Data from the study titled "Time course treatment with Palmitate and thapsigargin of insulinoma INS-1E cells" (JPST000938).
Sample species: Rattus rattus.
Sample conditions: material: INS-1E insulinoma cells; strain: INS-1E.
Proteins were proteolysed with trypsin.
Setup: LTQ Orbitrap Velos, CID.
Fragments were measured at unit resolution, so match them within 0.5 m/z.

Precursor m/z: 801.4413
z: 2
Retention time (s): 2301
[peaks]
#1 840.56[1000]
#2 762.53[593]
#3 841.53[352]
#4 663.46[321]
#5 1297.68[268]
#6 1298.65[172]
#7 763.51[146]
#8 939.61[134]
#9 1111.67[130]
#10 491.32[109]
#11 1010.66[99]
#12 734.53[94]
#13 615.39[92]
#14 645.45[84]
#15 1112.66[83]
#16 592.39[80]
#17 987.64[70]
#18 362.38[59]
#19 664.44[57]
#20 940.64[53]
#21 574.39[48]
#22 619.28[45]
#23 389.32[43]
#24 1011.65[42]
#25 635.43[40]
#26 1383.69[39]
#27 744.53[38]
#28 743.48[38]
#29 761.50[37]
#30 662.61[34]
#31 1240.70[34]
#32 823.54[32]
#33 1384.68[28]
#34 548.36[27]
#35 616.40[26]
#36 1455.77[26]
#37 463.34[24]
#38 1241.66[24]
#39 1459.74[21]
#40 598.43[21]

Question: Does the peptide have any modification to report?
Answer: Yes, as follows: an iTRAQ 8-plex tag on the N-terminus.

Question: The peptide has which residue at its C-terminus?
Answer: R, that is, arginine.

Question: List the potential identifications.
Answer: (itraq8)-GETAVPGAPETLR (99%)

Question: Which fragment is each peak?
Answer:
389.32: y3
615.39: y5
743.48: y7
840.56: y8
939.61: y9
1010.66: y10
1111.67: y11
1240.70: y12
362.38: b1
491.32: b2
592.39: b3
663.46: b4
762.53: b5
987.64: b8
598.43: y5-NH3
823.54: y8-NH3
574.39: b3-H2O
645.45: b4-H2O
744.53: b5-H2O
463.34: a2
635.43: a4
734.53: a5
616.40: y5 iso1
664.44: b4 iso1
763.51: b5 iso1
841.53: y8 iso1
940.64: y9 iso1
1011.65: y10 iso1
1112.66: y11 iso1
1241.66: y12 iso1

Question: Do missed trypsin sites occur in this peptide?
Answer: It has none.

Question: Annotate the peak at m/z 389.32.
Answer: The annotation at m/z 389.32 is y3, which stands for the last 3 residues (TLR), charge 1+.

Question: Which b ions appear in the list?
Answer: b1, b2, b3, b4, b5 and b8.